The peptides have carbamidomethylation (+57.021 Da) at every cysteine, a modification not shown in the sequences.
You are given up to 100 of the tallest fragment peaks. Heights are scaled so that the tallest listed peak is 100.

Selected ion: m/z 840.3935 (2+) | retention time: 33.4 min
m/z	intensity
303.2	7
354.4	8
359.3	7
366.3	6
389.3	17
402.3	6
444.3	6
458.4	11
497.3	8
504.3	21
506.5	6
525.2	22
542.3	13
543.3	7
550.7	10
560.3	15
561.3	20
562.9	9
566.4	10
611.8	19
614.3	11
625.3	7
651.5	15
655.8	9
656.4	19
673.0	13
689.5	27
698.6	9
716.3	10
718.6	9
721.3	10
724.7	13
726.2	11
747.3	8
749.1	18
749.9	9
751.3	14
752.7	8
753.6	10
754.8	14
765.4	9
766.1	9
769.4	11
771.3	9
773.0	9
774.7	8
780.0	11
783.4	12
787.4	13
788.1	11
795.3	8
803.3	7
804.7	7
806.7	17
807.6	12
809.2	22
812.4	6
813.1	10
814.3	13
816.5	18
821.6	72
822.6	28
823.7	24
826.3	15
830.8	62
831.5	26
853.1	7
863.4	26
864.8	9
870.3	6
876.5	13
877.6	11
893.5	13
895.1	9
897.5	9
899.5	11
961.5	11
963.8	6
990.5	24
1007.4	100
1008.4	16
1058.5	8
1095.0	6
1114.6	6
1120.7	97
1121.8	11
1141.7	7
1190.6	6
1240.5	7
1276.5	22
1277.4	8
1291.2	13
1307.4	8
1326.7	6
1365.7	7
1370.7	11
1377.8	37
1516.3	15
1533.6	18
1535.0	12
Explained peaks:
y3 389.3
y4 504.3
y5 651.5
y6 765.4
y7 893.5
y8 1007.4
y9 1120.7
y11 1276.5
y12 1377.8
y12++ 689.5
b3 303.2
b6 560.3
b8 787.4
b14 1533.6
y6-H2O 747.3
y7-NH3 876.5
y8-NH3 990.5
b5-NH3 444.3
b6-H2O 542.3
b7-NH3 656.4
b8-H2O 769.4
b9-H2O 897.5
precursor-H2O++ 831.5
y8 iso1 1008.4
y9 iso1 1121.8
y11 iso1 1277.4
Candidates, best first:
- NGMTGVINQNFDNQK (99%)
Mass error: -0.5 ppm | Share of listed intensity explained: 38% | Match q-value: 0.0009 | Precursor neutral mass: 1678.772 Da | Residues whose order the peaks leave open: N1-M3, G5-V6, N13-Q14

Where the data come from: The sample material stems from Verticillium longisporum. The sample: strain: Vl43; material: culture supernatant (exoproteome); medium: simulated xylem medium; time: 4 days in test medium after 4 days pre-culture. The proteins underwent trypsin digestion. Precursors were fragmented using CID; instrument: LTQ Orbitrap Velos. The fragment scans are low resolution (about ±0.5 m/z).